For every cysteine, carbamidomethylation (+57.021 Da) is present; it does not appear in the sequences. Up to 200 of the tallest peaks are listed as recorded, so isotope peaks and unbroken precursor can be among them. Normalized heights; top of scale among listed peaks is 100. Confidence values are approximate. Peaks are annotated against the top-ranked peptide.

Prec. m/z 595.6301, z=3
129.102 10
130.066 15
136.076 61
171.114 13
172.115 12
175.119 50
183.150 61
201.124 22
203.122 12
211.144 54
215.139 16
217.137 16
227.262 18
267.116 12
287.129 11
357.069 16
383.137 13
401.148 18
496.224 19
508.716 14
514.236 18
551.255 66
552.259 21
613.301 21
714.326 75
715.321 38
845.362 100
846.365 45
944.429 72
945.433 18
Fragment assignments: 845.362 [y(6)], 714.326 [y(5)], 944.429 [y(7)], 551.255 [y(4)], 183.150 [int(PL-CO)], 136.076 [immonium Y], 211.144 [int(PL)], 175.119 [y(1)], 846.365 [y(6)+i], 552.259 [y(4)+i], 613.301 [b(6)-H2O], 401.148 [b(4)-H2O], 514.236 [b(5)-H2O], 945.433 [y(7)+i], 215.139 [int(TL)]
Best match: EGMTLVPLVMYFNDR
Conf.: 90%
Competing matches: none
Calculated mass: 1783.8637 Da
Matched intensity: 74%
From protein: SsrA-binding protein (smpB, A1AZQ0)
Precursor neutral mass: 1783.868 Da
Order not shown by the fragments: E1-L8, F12-D14

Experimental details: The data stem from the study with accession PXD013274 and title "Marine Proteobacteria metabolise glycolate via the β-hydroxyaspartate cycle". Biological source: Paracoccus denitrificans PD1222. Sample conditions: strain: PD1222; material: cells; time: mid-exponential phase; extract: SDS lysate, tryptic peptides (SP3). The sample was digested using trypsin. Acquisition instrument: Q Exactive.